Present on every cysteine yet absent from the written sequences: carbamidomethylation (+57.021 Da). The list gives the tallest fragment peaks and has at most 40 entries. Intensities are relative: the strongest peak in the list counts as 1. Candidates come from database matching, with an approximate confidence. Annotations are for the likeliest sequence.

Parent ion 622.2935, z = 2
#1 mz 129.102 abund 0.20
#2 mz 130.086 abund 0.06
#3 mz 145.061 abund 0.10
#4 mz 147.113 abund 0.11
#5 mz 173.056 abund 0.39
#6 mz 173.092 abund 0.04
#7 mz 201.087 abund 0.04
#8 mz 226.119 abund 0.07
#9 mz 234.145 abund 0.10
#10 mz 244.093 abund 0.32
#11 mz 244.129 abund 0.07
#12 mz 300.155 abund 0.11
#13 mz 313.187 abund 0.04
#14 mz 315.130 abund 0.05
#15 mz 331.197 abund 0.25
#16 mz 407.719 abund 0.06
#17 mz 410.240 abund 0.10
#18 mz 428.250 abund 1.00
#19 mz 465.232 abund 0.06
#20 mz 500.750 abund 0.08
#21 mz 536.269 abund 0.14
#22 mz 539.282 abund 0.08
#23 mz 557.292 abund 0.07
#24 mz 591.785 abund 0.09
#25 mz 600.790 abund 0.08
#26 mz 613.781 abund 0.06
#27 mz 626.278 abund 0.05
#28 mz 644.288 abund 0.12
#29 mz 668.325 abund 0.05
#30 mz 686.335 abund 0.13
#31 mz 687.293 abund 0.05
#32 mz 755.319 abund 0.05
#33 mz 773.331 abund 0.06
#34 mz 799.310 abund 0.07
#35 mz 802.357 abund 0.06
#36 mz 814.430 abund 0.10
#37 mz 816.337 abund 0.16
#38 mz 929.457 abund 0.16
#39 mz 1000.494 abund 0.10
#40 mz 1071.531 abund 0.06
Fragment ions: y1 +K at 147.113 | y2 +S at 234.145 | y3 +P at 331.197 | y4 +P at 428.250 | y5 +E at 557.292 | y6 +E at 686.335 | y7 +K at 814.430 | y7^2+ at 407.719 | y8 +D at 929.457 | y8^2+ at 465.232 | y9 +A at 1000.494 | y9^2+ at 500.750 | y10 +A at 1071.531 | y10^2+ at 536.269 | b1 +(+43.01)-E at 173.056 | b2 +A at 244.093 | b3 +A at 315.130 | b6 +DKE at 687.293 | b7 +E at 816.337 | y1-H2O at 129.102 | y1-NH3 at 130.086 | y3-H2O at 313.187 | y4-H2O at 410.240 | y5-H2O at 539.282 | y6-H2O at 668.325 | b7-NH3 at 799.310 | a1 at 145.061 | precursor-NH3^2+ at 613.781 | internal-DK at 244.129
Proposed peptide: (+43.01)-EAADKEEPPSK, 99%
PTMs: carbamylation on the N-terminus
Elemental formula: C51H82N14O22
Calculated monoisotopic mass: 1242.5728 Da
Precursor mass error: -0.3 ppm
Intensity explained: 85%
Cleavages seen: 10 of 10
From protein: Cleavage and polyadenylation specificity factor subunit 1 (CPSF1, Q10570)
Taxon: Homo sapiens

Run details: The sample was obtained from Homo sapiens. The sample: clinical group: histologically normal; time: adult; material: CD4+ T cells; extract: basic reversed-phase peptide fractionation; method: basic reversed-phase fractionation, LTQ Orbitrap Elite; fraction: 19. Enzyme: trypsin. How were the ions fragmented? By HCD.